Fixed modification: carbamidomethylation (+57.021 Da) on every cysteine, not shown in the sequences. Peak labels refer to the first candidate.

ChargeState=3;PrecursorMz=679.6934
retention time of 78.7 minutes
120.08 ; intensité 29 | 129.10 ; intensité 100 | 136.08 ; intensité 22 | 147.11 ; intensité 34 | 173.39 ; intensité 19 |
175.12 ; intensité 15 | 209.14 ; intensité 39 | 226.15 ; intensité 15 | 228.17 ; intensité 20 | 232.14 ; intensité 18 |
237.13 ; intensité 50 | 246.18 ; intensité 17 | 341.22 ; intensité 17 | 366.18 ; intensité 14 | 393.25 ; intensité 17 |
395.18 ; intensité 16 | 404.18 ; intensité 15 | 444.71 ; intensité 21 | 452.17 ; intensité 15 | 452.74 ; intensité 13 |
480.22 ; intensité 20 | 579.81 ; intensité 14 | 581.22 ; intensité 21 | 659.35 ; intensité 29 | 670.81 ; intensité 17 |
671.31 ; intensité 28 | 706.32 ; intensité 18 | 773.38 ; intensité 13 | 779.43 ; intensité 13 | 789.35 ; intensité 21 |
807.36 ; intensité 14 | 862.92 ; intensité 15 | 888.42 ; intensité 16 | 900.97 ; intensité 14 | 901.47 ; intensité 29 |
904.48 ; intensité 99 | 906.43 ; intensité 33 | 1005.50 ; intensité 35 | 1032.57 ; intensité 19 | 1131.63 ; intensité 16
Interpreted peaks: 120.08 [immonium F]; 129.10 [y1-H2O+]; 147.11 [y1+]; 209.14 [a2+]; 226.15 [int KP]; 228.17 [y2-H2O+]; 237.13 [b2+]; 246.18 [y2+]; 366.18 [b3+]; 393.25 [y3+]; 395.18 [b7-H2O++]; 404.18 [b7++]; 444.71 [b8-H2O++]; 452.74 [y8++]; 480.22 [b4+]; 706.32 [b6+]; 773.38 [b14++]; 779.43 [y14++]; 789.35 [b7-H2O+]; 807.36 [b7+]; 888.42 [b8-H2O+]; 900.97 [y16++]; 901.47 [y16++ M+1]; 904.48 [y8+]; 906.43 [b8+]; 1005.50 [b9+]; 1032.57 [y9+]; 1131.63 [y10+]
Best match: HVENPETVVKPGET(+27.99)VFVK (good)
Matched intensity: 77% | Measured neutral mass: 2036.058 Da | Stretches of unproven order: H1-V2, P5-E6, P11-T14

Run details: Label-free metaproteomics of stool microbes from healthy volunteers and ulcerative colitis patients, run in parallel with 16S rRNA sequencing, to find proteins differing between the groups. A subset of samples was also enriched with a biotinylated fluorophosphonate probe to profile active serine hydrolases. Sample details: organism: human gut microbiota; material: fecal microbes (stool). Enzyme: trypsin. Instrument: Orbitrap Fusion (fragmentation by HCD).